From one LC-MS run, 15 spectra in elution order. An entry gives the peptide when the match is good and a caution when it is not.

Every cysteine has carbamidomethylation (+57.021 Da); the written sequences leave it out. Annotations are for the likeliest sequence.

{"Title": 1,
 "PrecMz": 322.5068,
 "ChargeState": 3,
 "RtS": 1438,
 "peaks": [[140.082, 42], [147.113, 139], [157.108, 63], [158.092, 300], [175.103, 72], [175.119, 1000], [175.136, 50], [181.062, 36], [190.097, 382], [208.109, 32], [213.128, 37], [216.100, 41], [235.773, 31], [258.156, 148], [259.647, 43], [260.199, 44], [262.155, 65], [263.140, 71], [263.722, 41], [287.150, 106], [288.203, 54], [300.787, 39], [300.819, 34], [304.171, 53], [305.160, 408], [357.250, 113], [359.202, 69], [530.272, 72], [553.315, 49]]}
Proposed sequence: no confident match

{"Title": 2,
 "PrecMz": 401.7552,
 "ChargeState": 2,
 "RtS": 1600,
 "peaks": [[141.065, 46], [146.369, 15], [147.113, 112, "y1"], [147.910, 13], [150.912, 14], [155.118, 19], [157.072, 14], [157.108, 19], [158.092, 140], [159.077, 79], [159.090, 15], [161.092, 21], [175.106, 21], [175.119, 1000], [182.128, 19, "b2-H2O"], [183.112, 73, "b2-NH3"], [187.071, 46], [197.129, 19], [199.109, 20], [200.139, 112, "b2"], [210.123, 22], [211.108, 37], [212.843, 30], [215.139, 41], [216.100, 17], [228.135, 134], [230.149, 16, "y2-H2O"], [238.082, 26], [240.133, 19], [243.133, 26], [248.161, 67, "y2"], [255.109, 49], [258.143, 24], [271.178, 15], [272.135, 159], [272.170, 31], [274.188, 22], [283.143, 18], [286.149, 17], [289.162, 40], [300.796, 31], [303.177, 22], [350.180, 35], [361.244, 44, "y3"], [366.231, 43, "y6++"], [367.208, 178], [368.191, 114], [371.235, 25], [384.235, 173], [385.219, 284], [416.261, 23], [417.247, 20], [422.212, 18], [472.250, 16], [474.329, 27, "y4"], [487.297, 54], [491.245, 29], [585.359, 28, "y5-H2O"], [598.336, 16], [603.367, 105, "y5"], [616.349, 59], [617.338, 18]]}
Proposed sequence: AKEILTK, 60% or AKELLTK, 35%
Mass alone cannot separate the I and L versions.

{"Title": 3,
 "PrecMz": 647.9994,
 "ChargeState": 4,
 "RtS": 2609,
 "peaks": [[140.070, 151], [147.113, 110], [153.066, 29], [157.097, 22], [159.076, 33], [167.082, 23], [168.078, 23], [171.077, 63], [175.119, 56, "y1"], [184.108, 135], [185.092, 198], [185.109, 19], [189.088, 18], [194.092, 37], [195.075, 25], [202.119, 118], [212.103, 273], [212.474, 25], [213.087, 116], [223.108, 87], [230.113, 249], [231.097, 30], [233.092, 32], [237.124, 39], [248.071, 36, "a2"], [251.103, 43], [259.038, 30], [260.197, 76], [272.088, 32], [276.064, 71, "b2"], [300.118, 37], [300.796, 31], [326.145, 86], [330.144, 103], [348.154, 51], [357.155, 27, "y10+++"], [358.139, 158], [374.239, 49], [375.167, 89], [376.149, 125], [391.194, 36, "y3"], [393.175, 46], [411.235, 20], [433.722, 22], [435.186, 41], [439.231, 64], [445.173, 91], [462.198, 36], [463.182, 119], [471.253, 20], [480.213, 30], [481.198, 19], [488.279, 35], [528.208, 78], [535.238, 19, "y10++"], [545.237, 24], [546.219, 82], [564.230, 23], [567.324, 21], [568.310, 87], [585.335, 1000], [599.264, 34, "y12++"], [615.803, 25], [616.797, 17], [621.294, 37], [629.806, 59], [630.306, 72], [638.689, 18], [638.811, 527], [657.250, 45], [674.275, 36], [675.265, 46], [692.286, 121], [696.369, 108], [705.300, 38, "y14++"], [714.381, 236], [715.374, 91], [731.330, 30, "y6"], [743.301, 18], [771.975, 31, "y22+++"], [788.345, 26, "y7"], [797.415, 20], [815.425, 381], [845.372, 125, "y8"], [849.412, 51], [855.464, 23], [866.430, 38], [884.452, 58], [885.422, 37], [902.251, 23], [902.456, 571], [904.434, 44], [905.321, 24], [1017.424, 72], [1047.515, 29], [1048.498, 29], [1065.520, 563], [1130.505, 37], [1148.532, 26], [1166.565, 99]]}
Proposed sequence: DCSSCGDHFNPDGASHGGPQDTDR, 90%
Formula: C100H145N35O43S2
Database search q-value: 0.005
Residues whose order the peaks leave open: D1-C2, S3-N10, P11-D12, G13-A14, S15-H16, P19-D21, T22-D23
Likely also present: QTYSTEPNNLK (2+, m/z 647.82): 147.113 is y1, 230.113 is b2, 260.197 is y2, 374.239 is y3, 393.175 is b3, 488.279 is y4, 585.335 is y5, 714.381 is y6, 815.425 is y7, 902.456 is y8, 1065.520 is y9, 1166.565 is y10

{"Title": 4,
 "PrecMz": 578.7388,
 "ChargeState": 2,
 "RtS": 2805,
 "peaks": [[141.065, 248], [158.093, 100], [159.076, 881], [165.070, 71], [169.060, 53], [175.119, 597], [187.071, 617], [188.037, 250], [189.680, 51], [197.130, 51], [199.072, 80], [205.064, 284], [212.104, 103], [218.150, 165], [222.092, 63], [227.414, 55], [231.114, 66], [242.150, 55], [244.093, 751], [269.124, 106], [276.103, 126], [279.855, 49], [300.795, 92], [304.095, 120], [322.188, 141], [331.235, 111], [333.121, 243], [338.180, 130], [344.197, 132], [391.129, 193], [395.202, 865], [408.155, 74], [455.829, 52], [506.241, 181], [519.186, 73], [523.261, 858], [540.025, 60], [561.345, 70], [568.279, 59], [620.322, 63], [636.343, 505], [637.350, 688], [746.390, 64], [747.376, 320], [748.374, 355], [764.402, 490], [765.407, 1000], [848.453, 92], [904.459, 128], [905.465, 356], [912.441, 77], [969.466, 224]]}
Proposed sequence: not identified

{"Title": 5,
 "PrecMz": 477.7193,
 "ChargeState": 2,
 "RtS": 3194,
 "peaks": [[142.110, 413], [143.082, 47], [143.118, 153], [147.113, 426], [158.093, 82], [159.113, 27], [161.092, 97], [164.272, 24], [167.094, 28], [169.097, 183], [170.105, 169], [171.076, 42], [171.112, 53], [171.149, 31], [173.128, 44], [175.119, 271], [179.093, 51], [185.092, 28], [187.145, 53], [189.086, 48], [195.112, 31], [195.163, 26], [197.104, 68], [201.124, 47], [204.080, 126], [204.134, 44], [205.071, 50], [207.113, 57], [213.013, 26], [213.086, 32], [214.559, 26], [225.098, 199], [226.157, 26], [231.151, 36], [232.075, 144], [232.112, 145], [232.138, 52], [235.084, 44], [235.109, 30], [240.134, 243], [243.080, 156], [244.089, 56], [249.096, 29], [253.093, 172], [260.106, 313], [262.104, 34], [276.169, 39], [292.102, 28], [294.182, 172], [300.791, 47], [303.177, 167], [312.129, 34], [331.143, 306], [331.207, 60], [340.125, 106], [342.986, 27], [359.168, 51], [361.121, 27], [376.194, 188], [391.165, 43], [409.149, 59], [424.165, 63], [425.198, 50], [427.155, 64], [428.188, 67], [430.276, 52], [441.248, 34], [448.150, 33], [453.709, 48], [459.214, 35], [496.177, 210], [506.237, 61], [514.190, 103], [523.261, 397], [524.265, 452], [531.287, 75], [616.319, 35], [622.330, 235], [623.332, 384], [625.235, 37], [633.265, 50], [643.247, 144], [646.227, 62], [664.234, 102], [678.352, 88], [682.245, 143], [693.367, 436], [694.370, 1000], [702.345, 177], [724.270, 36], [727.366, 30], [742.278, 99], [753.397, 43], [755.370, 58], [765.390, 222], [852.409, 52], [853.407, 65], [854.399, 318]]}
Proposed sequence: unassigned

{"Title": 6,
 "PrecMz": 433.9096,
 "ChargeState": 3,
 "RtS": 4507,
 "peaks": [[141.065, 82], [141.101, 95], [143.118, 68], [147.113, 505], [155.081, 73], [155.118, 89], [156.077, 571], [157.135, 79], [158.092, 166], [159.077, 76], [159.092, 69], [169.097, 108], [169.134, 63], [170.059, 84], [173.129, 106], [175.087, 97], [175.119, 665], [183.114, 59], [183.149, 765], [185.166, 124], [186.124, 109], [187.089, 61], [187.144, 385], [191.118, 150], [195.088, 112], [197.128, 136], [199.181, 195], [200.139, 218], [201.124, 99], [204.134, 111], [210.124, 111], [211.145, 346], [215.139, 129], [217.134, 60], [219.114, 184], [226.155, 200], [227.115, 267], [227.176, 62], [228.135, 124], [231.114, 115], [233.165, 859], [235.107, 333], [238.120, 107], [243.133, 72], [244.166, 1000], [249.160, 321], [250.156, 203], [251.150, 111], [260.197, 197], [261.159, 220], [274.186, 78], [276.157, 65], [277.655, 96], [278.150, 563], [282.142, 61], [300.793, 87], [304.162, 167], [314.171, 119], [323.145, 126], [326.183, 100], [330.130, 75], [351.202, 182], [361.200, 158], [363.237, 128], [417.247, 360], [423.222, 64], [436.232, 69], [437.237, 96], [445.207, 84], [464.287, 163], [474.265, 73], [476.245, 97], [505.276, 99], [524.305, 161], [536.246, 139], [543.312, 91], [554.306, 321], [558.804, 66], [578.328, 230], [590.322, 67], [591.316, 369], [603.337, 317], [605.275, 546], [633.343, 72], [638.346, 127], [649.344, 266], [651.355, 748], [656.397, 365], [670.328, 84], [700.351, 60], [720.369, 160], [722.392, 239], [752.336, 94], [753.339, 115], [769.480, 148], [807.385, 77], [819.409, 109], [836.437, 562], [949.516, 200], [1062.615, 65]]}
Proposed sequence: no reliable match

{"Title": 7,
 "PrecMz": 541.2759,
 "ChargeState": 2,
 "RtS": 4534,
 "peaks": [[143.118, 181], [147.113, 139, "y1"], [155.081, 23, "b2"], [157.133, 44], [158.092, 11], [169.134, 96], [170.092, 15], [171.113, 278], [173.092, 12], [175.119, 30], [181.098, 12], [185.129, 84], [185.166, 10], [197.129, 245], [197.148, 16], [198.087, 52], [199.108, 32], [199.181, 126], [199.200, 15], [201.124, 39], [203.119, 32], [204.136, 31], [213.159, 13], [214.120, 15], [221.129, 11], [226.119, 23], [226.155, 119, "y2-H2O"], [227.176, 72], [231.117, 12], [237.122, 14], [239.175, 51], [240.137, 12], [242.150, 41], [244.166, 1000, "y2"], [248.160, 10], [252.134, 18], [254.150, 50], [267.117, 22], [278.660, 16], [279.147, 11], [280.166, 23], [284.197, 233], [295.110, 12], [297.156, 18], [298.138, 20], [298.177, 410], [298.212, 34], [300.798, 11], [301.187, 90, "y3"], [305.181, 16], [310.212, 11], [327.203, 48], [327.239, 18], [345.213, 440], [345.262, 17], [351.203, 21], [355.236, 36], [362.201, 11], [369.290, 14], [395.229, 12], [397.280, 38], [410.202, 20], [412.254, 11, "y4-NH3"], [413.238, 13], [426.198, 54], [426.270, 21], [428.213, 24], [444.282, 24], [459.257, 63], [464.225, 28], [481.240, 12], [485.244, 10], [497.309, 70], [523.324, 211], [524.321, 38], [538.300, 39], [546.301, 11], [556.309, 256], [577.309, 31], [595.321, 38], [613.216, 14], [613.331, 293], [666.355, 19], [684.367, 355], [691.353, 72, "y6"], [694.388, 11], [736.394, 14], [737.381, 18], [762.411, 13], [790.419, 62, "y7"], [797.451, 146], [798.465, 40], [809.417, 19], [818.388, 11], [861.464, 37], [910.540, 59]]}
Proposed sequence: GPHVDM[Oxidation]KGPK, 30% or none of these, 70%

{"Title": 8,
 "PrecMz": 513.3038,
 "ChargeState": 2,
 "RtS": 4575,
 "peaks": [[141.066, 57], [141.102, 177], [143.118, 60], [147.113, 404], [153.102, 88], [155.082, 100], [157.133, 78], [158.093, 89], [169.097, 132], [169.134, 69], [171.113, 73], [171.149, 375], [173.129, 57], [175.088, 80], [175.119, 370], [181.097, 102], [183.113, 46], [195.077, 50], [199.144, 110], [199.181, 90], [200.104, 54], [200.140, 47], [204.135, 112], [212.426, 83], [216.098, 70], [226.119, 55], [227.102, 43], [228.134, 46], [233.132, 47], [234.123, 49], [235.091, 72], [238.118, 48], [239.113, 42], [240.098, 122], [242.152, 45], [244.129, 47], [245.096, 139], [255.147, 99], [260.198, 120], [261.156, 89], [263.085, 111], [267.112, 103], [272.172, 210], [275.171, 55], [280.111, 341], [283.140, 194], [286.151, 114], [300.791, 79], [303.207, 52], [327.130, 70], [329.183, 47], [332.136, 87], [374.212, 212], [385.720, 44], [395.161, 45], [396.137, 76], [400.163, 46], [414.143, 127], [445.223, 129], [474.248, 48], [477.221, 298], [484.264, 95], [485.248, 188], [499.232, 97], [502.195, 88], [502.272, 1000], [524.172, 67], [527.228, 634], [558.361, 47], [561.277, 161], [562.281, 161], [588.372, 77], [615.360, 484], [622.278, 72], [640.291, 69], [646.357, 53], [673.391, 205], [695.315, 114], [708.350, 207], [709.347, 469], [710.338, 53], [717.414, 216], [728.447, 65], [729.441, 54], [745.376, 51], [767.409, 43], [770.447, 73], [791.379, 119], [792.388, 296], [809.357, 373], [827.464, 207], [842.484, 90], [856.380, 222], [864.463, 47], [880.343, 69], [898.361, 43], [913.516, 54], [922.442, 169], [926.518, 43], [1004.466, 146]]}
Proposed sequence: unknown
Some peaks fit a peptide that may have been co-isolated: HEM[Oxidation]LPANLIQAQR (3+, m/z 512.94): 175.119 is y1, 374.212 is y3, 414.143 is b3, 502.272 is y4, 527.228 is b4, 615.360 is y5, 695.315 is b6, 809.357 is b7, 842.484 is y7, 913.516 is y8, 922.442 is b8

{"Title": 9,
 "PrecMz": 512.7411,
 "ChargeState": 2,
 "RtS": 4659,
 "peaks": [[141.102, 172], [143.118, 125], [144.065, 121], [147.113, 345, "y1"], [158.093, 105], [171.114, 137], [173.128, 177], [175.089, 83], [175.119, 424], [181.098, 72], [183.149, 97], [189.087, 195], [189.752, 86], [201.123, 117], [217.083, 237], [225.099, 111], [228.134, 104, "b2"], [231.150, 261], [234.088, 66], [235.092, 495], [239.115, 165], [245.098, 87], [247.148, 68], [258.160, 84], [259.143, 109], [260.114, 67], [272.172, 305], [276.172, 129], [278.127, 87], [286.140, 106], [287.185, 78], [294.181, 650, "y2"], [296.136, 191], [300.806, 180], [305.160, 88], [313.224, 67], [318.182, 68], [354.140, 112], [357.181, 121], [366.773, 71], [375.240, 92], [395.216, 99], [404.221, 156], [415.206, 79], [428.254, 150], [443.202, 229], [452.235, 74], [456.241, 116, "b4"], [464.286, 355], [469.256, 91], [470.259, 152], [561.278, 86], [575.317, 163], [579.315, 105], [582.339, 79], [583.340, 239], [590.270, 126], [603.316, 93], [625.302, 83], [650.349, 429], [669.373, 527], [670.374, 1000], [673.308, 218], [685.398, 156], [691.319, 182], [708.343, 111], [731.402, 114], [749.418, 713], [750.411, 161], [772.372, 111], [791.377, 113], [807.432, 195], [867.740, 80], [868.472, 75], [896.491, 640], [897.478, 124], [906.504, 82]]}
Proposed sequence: QVEVCDFK, 65% or none of these, 35%
Likely also present: KFVADGIFK (2+, m/z 512.80): 276.172 is b2, 375.240 is b3, 464.286 is y4, 579.315 is y5, 650.349 is y6, 749.418 is y7, 896.491 is y8

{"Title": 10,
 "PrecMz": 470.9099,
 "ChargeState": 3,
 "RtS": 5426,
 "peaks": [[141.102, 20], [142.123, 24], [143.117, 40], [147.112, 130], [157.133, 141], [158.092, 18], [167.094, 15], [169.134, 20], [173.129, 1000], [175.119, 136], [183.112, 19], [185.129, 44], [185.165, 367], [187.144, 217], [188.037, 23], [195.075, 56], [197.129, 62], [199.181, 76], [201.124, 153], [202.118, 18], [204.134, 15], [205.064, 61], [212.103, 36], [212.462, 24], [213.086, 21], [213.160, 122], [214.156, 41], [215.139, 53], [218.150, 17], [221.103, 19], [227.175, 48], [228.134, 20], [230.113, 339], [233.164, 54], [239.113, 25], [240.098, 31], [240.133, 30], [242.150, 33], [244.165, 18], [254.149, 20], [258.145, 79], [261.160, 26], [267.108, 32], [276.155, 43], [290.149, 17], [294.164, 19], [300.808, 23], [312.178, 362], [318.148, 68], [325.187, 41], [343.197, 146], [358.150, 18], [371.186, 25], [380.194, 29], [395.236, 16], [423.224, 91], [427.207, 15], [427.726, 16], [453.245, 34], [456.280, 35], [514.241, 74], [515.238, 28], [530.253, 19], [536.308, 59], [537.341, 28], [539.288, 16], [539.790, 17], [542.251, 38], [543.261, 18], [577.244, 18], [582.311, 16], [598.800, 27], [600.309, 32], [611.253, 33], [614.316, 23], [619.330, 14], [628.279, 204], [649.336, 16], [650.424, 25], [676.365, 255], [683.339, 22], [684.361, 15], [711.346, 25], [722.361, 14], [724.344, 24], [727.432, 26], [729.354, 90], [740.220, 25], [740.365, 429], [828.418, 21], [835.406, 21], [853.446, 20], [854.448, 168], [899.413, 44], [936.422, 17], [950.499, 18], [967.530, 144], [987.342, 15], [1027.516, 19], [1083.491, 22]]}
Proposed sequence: unassigned
Some peaks fit a peptide that may have been co-isolated: SLGM[Oxidation]IFEK (2+, m/z 470.74): 147.112 is y1, 201.124 is b2, 258.145 is b3, 276.155 is y2, 423.224 is y3, 536.308 is y4, 683.339 is y5, 740.365 is y6, 853.446 is y7

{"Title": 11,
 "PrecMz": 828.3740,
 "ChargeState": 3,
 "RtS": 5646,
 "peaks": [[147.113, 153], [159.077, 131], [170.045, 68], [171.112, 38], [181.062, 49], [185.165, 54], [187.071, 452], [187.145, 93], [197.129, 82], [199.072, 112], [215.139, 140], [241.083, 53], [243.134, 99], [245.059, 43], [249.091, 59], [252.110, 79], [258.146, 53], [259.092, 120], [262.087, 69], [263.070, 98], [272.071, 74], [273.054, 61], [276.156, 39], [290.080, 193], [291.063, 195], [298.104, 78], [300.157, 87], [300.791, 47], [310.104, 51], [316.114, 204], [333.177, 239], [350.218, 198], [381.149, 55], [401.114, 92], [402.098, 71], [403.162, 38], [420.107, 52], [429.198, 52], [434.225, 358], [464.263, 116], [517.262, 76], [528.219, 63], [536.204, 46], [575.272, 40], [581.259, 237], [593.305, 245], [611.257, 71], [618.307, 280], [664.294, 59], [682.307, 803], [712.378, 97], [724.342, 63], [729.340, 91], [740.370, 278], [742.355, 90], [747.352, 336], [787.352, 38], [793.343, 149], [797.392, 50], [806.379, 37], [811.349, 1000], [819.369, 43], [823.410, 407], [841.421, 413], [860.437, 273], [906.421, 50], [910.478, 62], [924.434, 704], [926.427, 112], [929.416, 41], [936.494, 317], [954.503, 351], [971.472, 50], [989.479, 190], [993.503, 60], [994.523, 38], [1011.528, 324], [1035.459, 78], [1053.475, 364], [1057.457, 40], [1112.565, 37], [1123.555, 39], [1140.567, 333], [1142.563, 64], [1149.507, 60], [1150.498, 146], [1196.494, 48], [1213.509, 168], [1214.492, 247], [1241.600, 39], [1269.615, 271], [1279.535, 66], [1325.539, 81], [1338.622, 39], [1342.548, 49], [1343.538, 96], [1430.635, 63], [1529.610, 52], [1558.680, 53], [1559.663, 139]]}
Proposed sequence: unidentified
Some peaks fit a peptide that may have been co-isolated: VIHNEFTLGEECELETM[Oxidation]TGEK (3+, m/z 828.04): 147.113 is y1, 276.156 is y2, 333.177 is y3, 350.218 is b3, 434.225 is y4, 464.263 is b4, 581.259 is y5, 593.305 is b5, 682.307 is y6, 740.370 is b6, 811.349 is y7, 841.421 is b7, 924.434 is y8, 954.503 is b8, 1011.528 is b9, 1053.475 is y9, 1140.567 is b10, 1213.509 is y10, 1269.615 is b11, 1342.548 is y11, 1558.680 is b13

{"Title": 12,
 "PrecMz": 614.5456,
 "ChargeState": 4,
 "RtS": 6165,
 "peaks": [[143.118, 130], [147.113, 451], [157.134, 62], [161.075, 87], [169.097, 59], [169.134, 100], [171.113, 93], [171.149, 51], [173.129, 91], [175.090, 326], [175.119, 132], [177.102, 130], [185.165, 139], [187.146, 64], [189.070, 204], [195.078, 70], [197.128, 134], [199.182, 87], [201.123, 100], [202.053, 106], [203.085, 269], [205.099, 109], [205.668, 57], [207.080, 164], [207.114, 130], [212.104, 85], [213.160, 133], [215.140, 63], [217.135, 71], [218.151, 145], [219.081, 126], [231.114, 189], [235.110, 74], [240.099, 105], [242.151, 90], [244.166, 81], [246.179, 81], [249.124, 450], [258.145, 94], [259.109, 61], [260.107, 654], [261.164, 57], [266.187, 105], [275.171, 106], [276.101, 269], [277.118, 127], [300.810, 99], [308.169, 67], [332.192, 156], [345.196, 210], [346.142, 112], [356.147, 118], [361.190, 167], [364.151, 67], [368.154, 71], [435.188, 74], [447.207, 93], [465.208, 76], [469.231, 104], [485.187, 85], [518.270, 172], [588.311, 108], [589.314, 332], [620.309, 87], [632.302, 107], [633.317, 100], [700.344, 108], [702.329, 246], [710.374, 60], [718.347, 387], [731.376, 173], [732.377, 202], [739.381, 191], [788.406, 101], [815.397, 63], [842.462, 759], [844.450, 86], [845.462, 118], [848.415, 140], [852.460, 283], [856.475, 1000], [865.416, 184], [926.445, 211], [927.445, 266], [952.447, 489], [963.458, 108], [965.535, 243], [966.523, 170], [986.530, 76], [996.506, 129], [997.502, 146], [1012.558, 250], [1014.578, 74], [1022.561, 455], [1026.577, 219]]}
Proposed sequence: no confident match
Some peaks fit a peptide that may have been co-isolated: EFSFEAWNAK (2+, m/z 614.79): 147.113 is y1, 218.151 is y2, 277.118 is b2, 332.192 is y3, 364.151 is b3, 518.270 is y4, 589.314 is y5, 718.347 is y6, 865.416 is y7, 952.447 is y8

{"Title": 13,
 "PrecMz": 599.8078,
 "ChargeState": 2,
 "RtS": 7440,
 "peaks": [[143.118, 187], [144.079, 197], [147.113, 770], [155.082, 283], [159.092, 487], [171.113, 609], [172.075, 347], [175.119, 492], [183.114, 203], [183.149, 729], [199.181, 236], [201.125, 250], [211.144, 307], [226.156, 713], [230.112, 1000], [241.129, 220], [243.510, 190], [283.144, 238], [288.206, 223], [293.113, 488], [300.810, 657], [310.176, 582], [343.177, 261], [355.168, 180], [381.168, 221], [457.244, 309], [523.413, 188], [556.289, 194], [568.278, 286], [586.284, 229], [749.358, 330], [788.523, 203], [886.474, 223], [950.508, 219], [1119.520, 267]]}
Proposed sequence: unassigned

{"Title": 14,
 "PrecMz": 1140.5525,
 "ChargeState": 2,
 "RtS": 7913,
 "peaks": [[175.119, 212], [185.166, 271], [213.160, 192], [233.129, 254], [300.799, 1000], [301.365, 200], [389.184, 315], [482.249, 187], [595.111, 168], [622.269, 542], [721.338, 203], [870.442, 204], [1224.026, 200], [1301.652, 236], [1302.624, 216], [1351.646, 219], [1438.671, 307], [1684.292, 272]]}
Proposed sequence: no reliable match

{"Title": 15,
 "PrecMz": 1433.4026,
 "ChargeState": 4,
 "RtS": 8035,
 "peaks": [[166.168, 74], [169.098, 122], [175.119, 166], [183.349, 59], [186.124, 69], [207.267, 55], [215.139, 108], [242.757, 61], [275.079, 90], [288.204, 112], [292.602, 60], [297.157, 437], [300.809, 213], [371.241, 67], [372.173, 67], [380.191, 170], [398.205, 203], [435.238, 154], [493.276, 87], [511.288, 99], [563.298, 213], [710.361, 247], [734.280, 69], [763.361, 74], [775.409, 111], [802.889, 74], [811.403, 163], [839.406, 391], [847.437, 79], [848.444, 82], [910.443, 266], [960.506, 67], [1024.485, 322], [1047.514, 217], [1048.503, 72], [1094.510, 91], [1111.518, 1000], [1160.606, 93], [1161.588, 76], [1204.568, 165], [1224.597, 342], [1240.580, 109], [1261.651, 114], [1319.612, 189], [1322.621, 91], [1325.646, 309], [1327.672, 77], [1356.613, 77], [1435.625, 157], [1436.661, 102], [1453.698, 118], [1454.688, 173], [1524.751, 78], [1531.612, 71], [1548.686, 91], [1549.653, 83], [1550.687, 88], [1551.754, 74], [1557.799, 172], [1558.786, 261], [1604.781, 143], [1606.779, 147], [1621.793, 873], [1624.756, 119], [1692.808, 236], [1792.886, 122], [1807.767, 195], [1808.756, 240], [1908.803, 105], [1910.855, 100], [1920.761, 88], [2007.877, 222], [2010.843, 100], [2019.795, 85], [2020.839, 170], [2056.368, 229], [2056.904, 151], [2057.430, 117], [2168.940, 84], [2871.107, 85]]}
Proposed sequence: unassigned

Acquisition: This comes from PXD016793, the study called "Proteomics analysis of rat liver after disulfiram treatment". The biological material was derived from Rattus norvegicus. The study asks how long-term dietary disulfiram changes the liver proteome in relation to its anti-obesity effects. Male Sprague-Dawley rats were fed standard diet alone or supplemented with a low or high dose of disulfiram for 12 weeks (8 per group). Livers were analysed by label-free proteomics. Sample details: strain: Sprague-Dawley; material: liver; treatment: none (standard diet alone); dose: 0 mg/kg body weight; medium: standard diet; time: 12 weeks. Cleaved with trypsin. Tandem mass spectra were obtained on Q Exactive by means of HCD fragmentation.